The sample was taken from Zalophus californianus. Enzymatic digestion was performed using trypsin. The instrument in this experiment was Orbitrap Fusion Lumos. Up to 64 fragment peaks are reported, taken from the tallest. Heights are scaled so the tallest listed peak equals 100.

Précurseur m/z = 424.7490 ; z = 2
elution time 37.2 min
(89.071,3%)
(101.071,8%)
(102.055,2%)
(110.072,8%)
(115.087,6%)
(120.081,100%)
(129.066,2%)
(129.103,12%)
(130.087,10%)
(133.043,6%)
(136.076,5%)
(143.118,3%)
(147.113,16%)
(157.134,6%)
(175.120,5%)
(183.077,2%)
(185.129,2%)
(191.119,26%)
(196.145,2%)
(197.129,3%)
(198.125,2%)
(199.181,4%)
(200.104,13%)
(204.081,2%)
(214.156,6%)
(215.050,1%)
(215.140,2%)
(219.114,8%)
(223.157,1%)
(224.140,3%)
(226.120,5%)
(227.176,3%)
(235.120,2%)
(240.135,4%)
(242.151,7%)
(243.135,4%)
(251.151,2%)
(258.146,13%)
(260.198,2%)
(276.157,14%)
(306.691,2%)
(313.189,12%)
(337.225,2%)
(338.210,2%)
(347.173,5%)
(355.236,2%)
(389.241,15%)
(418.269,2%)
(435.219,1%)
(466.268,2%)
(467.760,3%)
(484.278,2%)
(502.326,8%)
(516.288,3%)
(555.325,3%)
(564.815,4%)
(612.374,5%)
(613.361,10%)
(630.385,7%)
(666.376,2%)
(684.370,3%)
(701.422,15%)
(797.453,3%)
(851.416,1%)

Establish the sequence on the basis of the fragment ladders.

The precursor at m/z 424.7490 with charge 2+ has a neutral mass of 847.483 Da.

y series | from C-terminus | start H2O + H+ (19.018):
y1 147.113: +128.095 = K
y2 276.157: +129.044 = E
y3 389.241: +113.084 = L/I
y4 502.326: +113.085 = L/I
y5 630.385: +128.059 = Q
y6 701.422: +71.037 = A
From: last y ion; to: whole peptide (MH+); difference: 147.07 = F

The b series is read from the N-terminus and starts from a proton (1.007):
b2 219.114: +218.107 = a gap, perhaps A + F
b3 347.173: +128.059 = Q

The peptide that matches is FAQIIEK, with a calculated mass of 847.480 Da. These steps cannot tell L from I.

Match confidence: 0.98
Identified fragments: {"immonium Q": 101.071, "immonium E": 102.055, "immonium F": 120.081, "y1-H2O": 129.103, "y1-NH3": 130.087, "y1": 147.113, "a2": 191.119, "int(II-CO)": 199.181, "int(AQ)": 200.104, "int(QI-CO)": 214.156, "int(IE-CO)": 215.140, "b2": 219.114, "int(II)": 227.176, "int(QI)": 242.151, "int(IE)": 243.135, "y2-H2O": 258.146, "y2": 276.157, "y5-H2O++": 306.691, "int(AQI)": 313.189, "b3": 347.173, "int(QII)": 355.236, "y3": 389.241, "int(QIIE)": 484.278, "y4": 502.326, "y5-H2O": 612.374, "y5-NH3": 613.361, "y5": 630.385, "b6-H2O": 684.370, "y6": 701.422}